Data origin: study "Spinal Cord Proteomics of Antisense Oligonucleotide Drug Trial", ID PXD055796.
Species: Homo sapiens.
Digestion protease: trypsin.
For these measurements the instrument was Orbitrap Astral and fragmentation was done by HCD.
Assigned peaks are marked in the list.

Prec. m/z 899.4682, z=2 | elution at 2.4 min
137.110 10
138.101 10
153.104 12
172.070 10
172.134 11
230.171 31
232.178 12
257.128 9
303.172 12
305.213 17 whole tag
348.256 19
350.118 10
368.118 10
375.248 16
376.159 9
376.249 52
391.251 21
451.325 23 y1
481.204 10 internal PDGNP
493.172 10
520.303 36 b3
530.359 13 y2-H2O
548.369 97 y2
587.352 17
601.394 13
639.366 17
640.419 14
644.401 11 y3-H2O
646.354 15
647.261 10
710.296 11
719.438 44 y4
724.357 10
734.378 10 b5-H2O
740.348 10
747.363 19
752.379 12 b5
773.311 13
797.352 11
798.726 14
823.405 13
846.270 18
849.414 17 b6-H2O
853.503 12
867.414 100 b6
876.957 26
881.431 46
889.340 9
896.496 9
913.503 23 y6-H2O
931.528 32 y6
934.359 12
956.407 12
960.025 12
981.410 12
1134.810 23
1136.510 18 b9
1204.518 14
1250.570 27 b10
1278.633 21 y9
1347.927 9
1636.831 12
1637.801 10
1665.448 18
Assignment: [TMTpro]-GGTMTDPDGNPK[TMTpro]
Conf.: firm, 99%
Modifications: a TMTpro tag on the N-terminus and a TMTpro tag on K12
Molecular formula: C63[13C]14H126N16[15N]4O26S
Calculated mass: 1796.9224 Da
Bond coverage: 7 of 11
Observed mass: 1796.922 Da
Termini: one end was not made by the enzyme